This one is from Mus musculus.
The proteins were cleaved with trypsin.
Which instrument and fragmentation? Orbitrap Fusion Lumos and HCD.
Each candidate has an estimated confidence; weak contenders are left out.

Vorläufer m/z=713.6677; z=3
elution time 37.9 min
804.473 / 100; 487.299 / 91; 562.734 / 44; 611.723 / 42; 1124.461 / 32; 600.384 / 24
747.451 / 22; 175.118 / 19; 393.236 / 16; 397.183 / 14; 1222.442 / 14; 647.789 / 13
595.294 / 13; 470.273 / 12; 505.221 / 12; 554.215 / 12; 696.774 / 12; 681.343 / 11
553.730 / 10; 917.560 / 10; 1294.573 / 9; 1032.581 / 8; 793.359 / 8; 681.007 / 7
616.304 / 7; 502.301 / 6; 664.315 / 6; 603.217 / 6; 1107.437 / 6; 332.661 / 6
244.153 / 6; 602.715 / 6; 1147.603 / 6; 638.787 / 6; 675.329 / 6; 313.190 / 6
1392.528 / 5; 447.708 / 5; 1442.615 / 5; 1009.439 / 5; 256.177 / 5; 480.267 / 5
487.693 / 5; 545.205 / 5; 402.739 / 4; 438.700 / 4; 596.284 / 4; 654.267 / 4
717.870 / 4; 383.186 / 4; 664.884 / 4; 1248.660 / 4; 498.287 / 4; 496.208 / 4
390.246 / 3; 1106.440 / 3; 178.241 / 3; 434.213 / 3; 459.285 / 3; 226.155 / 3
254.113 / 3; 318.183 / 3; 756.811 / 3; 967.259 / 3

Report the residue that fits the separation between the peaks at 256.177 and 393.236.
The separation is 137.059, consistent with histidine (H) at residue mass 137.059.

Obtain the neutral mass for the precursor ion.
From (m/z − 1.00728) × 3 we get 2137.981 Da.

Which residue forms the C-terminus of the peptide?
Arginine [R].

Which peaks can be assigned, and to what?
175.118 y1; 390.246 y3; 487.299 y4; 244.153 y4++; 600.384 y5; 747.451 y6; 804.473 y7; 402.739 y7++; 917.560 y8; 459.285 y8++; 1032.581 y9; 1147.603 y10; 1248.660 y11; 256.177 b2; 393.236 b3; 480.267 b4; 595.294 b5; 554.215 b9++; 1222.442 b10; 611.723 b10++; 1392.528 b12; 696.774 b12++; 470.273 y4-NH3; 664.315 b6-H3PO4; 332.661 b6-H3PO4++; 793.359 b7-H3PO4; 397.183 b7-H3PO4++; 447.708 b8-H3PO4++; 487.693 b8-H2O++; 1009.439 b9-H3PO4; 505.221 b9-H3PO4++; 545.205 b9-H2O++; 1124.461 b10-H3PO4; 562.734 b10-H3PO4++; 602.715 b10-H2O++; 603.217 b10-NH3++; 1294.573 b12-H3PO4; 647.789 b12-H3PO4++; 681.007 precursor-H3PO4+++; 318.183 int(IGF); 681.343 precursor-H3PO4+++ 13C

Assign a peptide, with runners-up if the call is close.
RVHSDS(+79.97)ETDDIGFIPSKR - 0.99